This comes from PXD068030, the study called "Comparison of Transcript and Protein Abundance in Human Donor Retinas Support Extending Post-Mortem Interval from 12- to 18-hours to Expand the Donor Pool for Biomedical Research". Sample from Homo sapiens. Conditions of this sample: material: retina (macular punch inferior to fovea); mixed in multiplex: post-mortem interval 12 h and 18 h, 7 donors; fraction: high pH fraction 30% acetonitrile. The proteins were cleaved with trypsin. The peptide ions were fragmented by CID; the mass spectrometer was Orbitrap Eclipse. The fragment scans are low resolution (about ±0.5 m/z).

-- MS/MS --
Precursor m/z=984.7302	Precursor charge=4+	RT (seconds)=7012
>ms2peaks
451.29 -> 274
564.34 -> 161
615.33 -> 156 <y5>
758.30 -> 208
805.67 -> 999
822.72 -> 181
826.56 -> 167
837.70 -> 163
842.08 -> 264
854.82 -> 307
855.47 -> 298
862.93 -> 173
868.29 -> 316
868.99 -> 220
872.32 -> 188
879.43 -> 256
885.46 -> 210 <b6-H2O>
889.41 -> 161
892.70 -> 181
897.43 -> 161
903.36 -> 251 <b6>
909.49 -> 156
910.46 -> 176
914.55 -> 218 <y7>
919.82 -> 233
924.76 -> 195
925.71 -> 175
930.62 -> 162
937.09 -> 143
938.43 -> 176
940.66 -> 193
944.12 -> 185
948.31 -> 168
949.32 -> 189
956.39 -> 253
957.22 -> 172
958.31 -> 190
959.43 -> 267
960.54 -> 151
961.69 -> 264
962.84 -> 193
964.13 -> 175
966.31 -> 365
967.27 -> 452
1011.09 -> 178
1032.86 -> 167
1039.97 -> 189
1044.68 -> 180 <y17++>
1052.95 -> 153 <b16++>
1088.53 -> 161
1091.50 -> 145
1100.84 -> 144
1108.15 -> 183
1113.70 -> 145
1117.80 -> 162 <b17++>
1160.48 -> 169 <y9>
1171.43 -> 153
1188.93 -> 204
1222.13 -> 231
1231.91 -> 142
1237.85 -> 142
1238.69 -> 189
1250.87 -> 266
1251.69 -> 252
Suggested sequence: (tmtpro)-GTPPDMPVFTEQMIQQEQLDSVMDWLTNQPR, probability 60%